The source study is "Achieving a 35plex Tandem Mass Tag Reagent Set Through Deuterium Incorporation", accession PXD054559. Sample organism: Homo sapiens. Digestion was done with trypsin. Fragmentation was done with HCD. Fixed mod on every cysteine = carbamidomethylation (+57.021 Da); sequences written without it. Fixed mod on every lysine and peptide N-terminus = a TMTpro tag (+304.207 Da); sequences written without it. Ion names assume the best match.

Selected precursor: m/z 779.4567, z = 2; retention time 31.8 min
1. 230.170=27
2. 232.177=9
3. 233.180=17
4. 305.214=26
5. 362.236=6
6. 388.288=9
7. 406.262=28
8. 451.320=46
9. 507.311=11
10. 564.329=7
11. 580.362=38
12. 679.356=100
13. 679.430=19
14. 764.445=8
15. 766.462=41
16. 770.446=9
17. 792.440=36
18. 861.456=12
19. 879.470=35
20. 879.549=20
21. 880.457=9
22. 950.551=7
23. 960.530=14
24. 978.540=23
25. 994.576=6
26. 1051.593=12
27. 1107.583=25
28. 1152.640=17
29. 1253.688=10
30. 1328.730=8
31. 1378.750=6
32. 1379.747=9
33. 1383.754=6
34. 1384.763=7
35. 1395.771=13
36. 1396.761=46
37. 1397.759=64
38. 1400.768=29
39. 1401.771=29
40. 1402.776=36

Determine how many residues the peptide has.
9 residues long.

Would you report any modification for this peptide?
No, there is none to report.

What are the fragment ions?
y1 +K 451.320, y2 +E 580.362, y3 +V 679.430, y4 +S 766.462, y5 +I 879.549, y6 +D 994.576, y7 +G 1051.593, y8 +T 1152.640, b1 +T 406.262, b2 +T 507.311, b3 +G 564.329, b4 +D 679.356, b5 +I 792.440, b6 +S 879.470, b7 +V 978.540, b8 +E 1107.583, b6-H2O 861.456, b7-H2O 960.530, a5 764.445, a7 950.551, precursor-H2O(2+) 770.446, intact tag 305.214

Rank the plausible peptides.
TTGDISVEK 90%

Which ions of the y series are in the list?
y1, y2, y3, y4, y5, y6, y7 and y8.

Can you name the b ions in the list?
b1, b2, b3, b4, b5, b6, b7 and b8.

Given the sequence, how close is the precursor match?
That is an error of +5.2 ppm, since the calculated m/z is 779.4526.

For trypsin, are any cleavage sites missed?
Count: 0.